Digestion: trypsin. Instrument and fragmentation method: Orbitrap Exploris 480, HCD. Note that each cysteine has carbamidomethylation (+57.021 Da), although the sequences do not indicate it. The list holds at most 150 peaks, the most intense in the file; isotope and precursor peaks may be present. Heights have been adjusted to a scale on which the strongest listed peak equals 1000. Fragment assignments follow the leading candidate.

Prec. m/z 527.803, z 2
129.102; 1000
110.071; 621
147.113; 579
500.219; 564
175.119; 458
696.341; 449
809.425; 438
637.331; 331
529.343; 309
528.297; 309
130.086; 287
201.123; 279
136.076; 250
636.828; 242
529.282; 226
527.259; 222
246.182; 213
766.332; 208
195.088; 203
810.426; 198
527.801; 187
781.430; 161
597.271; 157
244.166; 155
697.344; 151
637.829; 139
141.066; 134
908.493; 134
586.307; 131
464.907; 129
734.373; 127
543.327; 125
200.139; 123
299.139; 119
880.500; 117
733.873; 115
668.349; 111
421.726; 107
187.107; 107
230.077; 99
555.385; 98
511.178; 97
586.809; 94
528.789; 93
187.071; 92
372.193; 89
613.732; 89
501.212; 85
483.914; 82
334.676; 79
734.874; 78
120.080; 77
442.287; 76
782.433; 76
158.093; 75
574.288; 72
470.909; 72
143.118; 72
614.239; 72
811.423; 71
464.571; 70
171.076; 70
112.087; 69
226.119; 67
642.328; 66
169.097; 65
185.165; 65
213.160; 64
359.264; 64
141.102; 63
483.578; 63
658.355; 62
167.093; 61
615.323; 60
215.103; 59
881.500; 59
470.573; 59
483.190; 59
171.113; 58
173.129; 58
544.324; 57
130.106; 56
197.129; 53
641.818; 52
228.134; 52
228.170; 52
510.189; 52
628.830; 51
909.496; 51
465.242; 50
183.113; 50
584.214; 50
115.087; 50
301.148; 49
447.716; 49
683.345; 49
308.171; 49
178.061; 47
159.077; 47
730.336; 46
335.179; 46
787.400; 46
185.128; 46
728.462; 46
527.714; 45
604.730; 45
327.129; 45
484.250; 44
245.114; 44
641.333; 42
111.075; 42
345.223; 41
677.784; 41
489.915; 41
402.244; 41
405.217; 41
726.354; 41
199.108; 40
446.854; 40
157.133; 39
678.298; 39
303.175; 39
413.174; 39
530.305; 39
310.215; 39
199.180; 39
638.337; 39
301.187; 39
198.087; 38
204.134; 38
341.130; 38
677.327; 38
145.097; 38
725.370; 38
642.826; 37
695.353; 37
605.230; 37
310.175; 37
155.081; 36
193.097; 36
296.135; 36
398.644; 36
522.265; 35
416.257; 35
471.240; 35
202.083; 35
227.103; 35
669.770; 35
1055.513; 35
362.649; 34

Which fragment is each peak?
112.09: Imm-R-NH3
129.10: y1-H2O+
130.09: y1-NH3+
130.11: y1-H2O+ iso1
147.11: y1+
228.17: y2-H2O+
246.18: y2+
299.14: b5++
327.13: int(NDP)
359.26: y3+
405.22: b7++
483.19: b4-NH3+
500.22: b4+
527.80: precursor++
555.39: y5+
597.27: b5+
668.35: a6+
696.34: b6+
697.34: b6+ iso1
781.43: a7+
782.43: a7+ iso1
809.43: b7+
810.43: b7+ iso1
811.42: b7+ iso2
880.50: a8+
881.50: a8+ iso1
908.49: b8+
909.50: b8+ iso1

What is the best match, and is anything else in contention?
1. NRNDPVLVK (90%)
Likely also present: IGHTVEREDTPAVR (3+), giving b2+ 171.11, y1+ 175.12, b3+ 308.17, y3+ 345.22, y5+ 543.33, b6+ 637.33